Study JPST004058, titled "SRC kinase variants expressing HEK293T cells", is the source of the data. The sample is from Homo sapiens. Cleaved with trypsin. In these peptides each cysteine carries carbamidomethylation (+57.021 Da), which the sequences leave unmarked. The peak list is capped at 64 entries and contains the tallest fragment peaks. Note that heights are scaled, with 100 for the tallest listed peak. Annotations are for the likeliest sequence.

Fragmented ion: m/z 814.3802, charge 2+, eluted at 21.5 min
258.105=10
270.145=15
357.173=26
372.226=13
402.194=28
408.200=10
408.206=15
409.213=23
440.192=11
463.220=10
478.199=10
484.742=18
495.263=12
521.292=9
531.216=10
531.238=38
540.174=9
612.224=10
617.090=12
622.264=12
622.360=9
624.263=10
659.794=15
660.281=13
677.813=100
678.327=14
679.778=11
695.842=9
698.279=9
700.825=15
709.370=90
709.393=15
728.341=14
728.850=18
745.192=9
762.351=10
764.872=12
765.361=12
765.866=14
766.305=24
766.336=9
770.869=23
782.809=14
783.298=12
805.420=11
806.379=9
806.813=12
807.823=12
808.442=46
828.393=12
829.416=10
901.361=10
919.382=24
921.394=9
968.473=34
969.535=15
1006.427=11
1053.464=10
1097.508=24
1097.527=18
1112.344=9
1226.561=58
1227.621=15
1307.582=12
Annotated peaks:
402.194: b4
408.206: y4
484.742: y9++
521.292: y5
531.238: b5
660.281: b6
677.813: y12++
709.370: y7
762.351: y14-NH3++
770.869: y14++
808.442: y8
901.361: b8-H2O
919.382: b8
968.473: y9
1006.427: b9
1097.508: y10
1226.561: y11
1307.582: b12
Likeliest peptide: SSVQEECVSTISSSK
Confidence: very strong, 99%
Chemical formula: C64H110N18O29S | Cleavages seen: 11 of 14 | Residues the ladder does not order: S2-V3, S13-K15